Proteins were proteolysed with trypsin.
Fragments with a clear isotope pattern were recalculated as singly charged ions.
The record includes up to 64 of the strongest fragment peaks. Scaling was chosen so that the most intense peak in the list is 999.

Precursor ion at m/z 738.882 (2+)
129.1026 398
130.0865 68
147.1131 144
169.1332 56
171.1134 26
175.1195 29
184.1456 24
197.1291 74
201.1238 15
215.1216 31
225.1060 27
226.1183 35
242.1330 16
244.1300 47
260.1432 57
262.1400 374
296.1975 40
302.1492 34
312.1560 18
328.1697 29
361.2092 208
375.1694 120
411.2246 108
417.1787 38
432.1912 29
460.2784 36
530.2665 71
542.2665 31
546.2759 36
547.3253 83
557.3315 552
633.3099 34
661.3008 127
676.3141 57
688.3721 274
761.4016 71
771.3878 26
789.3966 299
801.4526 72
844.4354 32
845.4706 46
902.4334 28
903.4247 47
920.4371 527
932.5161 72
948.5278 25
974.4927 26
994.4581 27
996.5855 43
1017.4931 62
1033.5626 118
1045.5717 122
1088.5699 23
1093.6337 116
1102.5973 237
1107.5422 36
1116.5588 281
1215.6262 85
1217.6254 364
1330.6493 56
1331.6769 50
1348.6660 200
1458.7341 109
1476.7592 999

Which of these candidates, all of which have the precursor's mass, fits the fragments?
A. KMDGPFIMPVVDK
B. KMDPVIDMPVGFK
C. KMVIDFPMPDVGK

The answer is A, KMDGPFIMPVVDK.

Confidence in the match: 0.99
Annotation: 147.11 -> y1+, 262.14 -> y2+, 361.21 -> y3+, 460.28 -> y4+, 557.33 -> y5+, 688.37 -> y6+, 801.45 -> y7+, 948.53 -> y8+, 1045.57 -> y9+, 1102.60 -> y10+, 1217.63 -> y11+, 1348.67 -> y12+, 260.14 -> b2+, 375.17 -> b3+, 432.19 -> b4+, 676.31 -> b6+, 789.40 -> b7+, 920.44 -> b8+, 1017.49 -> b9+, 1116.56 -> b10+, 1215.63 -> b11+, 1330.65 -> b12+, 129.10 -> y1-H2O+, 130.09 -> y1-NH3+, 244.13 -> y2-H2O+, 242.13 -> b2-H2O+, 771.39 -> b7-H2O+, 902.43 -> b8-H2O+, 761.40 -> a7+, 1088.57 -> a10+, 1476.76 -> precursor+, 169.13 -> PV-CO internal, 197.13 -> PV internal, 296.20 -> PVV internal, 302.15 -> GPF internal, 328.17 -> MPV internal, 411.22 -> PVVD internal, 417.18 -> DGPF internal